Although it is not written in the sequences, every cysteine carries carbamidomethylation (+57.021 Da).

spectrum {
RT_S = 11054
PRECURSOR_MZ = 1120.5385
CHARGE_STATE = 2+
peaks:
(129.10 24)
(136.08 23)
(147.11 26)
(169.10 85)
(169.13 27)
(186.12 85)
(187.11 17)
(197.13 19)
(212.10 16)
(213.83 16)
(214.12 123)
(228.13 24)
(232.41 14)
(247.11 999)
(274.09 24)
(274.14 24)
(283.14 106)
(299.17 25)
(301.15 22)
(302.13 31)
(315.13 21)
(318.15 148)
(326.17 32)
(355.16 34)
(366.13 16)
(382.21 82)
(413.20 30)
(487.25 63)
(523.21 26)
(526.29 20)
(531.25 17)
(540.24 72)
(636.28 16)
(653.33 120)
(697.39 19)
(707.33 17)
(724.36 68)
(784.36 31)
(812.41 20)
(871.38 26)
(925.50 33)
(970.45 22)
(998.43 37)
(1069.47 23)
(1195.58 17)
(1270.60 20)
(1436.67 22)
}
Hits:
1. NVSVSPIDIGCQPGAEANIAPM - 90%
Calculated monoisotopic mass: 2239.0613 Da
Precursor error: +0.5 ppm
From protein: Keratin, type I cuticular Ha8 (KRT38, O76015)
Location: 22-43
Protein's organism: Homo sapiens
Precursor neutral mass: 2239.062 Da
Ions assigned: 247.11 is y2, 318.15 is y3, 214.12 is b2, 283.14 is b3-H2O, 186.12 is a2, 169.10 is int. AP, 382.21 is b4-H2O, 540.24 is int. PGAEAN, 487.25 is b5, 355.16 is int. PGAE, 925.50 is b9, 326.17 is int. PID, 413.20 is int. SPID, 299.17 is int. ANI, 274.14 is int. SVS, 228.13 is int. NI, 970.45 is y10, 301.15 is b3, 315.13 is int. EAN, 812.41 is b8, 1270.60 is b12, 697.39 is b7, 187.11 is int. VS

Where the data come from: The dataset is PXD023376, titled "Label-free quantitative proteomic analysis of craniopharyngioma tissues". The sample was prepared from Homo sapiens. The sample: material: tumor tissue; clinical group: adamantinomatous craniopharyngioma. Peptides were produced with trypsin as the protease. Instrument and fragmentation method: Q Exactive Plus, HCD.